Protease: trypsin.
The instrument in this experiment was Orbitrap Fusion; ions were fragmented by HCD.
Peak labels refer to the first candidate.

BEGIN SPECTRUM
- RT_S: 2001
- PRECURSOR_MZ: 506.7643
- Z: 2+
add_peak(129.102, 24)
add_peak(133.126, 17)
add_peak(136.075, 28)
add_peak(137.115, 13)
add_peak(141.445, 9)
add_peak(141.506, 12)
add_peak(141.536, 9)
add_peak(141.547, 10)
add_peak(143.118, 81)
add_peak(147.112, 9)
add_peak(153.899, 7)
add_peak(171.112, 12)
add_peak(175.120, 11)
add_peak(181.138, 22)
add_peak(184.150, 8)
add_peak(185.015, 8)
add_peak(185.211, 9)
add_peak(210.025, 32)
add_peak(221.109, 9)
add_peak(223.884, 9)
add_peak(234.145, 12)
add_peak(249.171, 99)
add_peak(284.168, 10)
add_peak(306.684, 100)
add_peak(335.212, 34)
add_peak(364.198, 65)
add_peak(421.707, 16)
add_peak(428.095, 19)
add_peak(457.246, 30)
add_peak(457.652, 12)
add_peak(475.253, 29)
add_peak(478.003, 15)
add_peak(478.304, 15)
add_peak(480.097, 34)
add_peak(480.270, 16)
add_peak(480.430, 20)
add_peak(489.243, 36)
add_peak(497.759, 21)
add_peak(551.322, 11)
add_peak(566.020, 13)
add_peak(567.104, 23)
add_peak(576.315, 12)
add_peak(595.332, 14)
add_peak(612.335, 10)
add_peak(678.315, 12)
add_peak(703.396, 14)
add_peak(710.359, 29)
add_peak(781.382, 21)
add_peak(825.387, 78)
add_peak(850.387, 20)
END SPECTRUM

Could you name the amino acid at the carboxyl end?
That is arginine (R).

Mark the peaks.
181.138 (y1 +R[+6.0201]) | 335.212 (y3 +GP) | 249.171 (y4(2+) +R[+6.0201]) | 306.684 (y5(2+) +D) | 364.198 (y6(2+) +D) | 421.707 (y7(2+) +D) | 171.112 (b2 +GL) | 678.315 (b6) | 595.332 (y5-17) | 710.359 (y6-17) | 825.387 (y7-17) | 143.118 (a2) | 497.759 (parent-18(2+))

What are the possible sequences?
GLDDDR[+6.0201]GPR[+6.0201], very strong